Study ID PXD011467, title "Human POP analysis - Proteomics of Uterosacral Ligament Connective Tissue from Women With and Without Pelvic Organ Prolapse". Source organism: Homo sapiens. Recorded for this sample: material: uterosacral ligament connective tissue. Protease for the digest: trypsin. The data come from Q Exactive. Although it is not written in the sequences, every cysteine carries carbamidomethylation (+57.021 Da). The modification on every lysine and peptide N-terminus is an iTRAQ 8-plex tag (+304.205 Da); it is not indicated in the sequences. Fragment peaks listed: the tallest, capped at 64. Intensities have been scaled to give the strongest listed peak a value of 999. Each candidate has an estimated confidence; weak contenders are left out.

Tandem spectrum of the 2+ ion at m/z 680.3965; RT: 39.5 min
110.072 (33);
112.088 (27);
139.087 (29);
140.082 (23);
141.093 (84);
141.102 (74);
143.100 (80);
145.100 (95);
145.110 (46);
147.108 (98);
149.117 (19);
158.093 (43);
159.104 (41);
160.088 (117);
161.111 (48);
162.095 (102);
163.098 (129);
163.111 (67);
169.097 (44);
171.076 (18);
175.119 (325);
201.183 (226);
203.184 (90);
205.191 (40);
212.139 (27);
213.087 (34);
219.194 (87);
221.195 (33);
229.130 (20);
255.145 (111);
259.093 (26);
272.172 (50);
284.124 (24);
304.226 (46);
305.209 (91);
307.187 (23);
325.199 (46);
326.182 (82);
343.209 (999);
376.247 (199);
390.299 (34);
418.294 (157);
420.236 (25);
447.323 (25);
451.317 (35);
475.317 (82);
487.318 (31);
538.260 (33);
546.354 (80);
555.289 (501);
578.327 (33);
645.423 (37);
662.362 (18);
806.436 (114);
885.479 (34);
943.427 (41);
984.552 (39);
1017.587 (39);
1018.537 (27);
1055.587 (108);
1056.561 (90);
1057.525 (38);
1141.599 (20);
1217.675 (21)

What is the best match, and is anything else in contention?
  AVAVSGLDPAR | 0.99

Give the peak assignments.
112.088 = immonium R-NH3; 158.093 = y(1)-NH3; 175.119 = y(1); 229.130 = y(2)-NH3; 284.124 = int(DPA); 325.199 = y(3)-H2O; 326.182 = y(3)-NH3; 343.209 = y(3); 376.247 = b(1); 447.323 = a(2); 475.317 = b(2); 546.354 = b(3); 645.423 = b(4); 885.479 = y(9); 984.552 = y(10); 1017.587 = b(8)

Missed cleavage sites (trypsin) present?
No site was missed.

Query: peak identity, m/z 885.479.
Ion: y(9). m/z: 885.479. Corresponds to the last 9 residues (AVSGLDPAR), charge 1+.

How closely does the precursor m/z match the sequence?
Calculated m/z: 680.3985; error: -3.0 ppm.